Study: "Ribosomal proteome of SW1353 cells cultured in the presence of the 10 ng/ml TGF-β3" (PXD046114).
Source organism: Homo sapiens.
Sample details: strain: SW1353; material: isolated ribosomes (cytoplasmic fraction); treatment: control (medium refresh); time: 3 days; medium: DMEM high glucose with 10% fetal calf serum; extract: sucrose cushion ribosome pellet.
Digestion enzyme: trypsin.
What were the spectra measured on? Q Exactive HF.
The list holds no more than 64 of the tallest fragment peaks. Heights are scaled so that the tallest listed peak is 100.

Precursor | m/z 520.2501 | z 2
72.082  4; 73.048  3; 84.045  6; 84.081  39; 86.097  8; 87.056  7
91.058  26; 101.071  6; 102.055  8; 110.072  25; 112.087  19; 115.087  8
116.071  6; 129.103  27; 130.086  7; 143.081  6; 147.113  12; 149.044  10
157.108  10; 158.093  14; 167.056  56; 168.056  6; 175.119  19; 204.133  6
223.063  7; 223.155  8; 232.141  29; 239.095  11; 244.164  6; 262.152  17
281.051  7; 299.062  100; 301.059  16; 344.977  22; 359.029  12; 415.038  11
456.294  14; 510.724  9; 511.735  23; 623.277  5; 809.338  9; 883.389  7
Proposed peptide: RSYESANGR
Assignment confidence: confident
Mods: none
Explained intensity: 23%
Bond coverage: 4 of 8
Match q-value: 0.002
Species: Homo sapiens
Residues the ladder does not order: S2-S5, A6-N7
What each peak is:
Imm-E-H2O 84.05
Imm-N 87.06
Imm-E 102.06
Imm-R-NH3 112.09
y1-H2O 157.11
y1-NH3 158.09
y1 175.12
y2 232.14
precursor-NH3²⁺ 511.74
b5 623.28
y8 883.39